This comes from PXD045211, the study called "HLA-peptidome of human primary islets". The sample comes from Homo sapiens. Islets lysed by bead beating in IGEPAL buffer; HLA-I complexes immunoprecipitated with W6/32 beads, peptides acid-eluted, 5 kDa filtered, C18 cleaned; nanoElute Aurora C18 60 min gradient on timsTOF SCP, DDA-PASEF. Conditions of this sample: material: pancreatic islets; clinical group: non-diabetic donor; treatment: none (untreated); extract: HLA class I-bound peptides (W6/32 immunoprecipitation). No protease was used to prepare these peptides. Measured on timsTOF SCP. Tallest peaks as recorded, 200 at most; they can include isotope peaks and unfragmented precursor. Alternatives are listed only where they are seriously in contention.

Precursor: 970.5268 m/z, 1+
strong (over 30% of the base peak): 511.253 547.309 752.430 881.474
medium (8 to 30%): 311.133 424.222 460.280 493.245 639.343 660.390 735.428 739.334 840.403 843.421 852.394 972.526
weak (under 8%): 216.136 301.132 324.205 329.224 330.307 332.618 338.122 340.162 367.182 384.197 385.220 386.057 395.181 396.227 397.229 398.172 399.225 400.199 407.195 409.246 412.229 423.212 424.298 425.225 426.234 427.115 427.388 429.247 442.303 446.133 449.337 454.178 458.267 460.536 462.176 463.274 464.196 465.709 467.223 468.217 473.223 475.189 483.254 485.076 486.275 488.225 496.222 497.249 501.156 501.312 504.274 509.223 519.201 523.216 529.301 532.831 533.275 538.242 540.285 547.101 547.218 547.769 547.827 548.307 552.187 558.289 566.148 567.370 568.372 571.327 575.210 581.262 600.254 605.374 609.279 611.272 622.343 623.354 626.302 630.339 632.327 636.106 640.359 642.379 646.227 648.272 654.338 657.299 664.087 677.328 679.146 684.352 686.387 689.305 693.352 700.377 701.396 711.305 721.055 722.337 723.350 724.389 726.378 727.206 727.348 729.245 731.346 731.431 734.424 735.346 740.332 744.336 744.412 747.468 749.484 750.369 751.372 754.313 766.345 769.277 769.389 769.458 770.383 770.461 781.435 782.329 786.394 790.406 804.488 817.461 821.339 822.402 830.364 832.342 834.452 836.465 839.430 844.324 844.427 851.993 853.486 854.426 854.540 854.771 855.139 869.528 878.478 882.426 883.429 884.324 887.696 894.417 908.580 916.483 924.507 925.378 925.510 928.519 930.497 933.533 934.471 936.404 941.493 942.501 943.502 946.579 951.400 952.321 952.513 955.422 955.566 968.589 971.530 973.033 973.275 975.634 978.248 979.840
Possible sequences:
  [Gln->pyro-Glu]-QQAISKLEA (0.99)
Modifications: cyclisation to pyroglutamate on the N-terminus | Calculated mass: 969.5131 Da | Precursor error: +6.6 ppm | Share of listed intensity explained: 43% | Cleavages seen: 7 of 8 | From protein: Elongation factor 1-delta (EEF1D, P29692) | Location: 102-110 | Organism: Homo sapiens | Neutral mass: 969.520 Da | Stretches of unproven order: Q1-Q2
Fragment ions:
internal SK 216.136
b3 311.133
internal ISK 329.224
a4 396.227
b4-NH3 407.195
b4 424.222
b4+i 425.225
b4+2i 426.234
internal ISKL 442.303
internal SKLE 458.267
y4 460.280
a5 483.254
b5-H2O 493.245
b5 511.253
y5-H2O 529.301
y5 547.309
y5+i 548.307
b6 639.343
y6-H2O 642.379
y6 660.390
y7 731.431
b7-H2O 734.424
b7 752.430
a8 853.486
b8 881.474
precursor-H2O 952.513